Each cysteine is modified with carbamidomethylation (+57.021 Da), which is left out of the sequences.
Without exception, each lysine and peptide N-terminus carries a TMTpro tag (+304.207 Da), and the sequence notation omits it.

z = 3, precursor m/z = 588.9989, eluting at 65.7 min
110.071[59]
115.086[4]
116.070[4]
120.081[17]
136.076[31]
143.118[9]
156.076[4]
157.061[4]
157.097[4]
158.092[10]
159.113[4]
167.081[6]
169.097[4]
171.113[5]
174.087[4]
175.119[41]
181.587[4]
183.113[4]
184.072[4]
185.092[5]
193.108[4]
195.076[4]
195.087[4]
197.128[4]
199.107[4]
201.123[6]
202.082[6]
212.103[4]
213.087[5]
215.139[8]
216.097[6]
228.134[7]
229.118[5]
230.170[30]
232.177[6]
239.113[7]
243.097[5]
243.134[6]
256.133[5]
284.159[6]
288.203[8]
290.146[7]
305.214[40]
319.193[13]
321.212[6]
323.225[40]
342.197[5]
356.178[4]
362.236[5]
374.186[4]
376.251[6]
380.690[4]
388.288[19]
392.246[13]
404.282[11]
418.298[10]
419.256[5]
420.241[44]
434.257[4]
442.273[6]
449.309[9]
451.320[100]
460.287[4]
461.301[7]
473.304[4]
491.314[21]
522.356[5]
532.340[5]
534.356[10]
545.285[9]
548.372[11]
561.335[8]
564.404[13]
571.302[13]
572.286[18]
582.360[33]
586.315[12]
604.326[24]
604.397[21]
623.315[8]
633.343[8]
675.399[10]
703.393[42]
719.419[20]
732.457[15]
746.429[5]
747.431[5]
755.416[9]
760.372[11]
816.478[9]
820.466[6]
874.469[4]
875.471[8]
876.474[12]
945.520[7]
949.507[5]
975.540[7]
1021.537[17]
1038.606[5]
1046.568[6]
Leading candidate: DPSVIETHMK 99%
Modified residues: only the fixed ones
Chemical formula: C65[13C]14H131N15[15N]4O23S
Bonds covered: 8 of 9
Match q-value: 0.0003
Organism: Mus musculus
Order not shown by the fragments: P2-S3
Peaks accounted for: [(110.071, "immonium H"), (284.159, "internal PSV"), (305.214, "cleaved tag"), (392.246, "a1"), (420.241, "b1"), (451.320, "y1"), (582.360, "y2"), (586.315, "b3-H2O"), (604.326, "b3"), (675.399, "a4"), (703.393, "b4"), (719.419, "y3"), (816.478, "b5"), (820.466, "y4"), (945.520, "b6"), (949.507, "y5"), (1046.568, "b7")]

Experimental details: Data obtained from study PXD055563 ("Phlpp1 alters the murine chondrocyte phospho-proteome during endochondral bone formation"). Organism(s): Mus musculus. The sample: material: chondrocytes; extract: total protein (unenriched); fraction: 01. The sample was digested using trypsin. MS used: Orbitrap Fusion Lumos.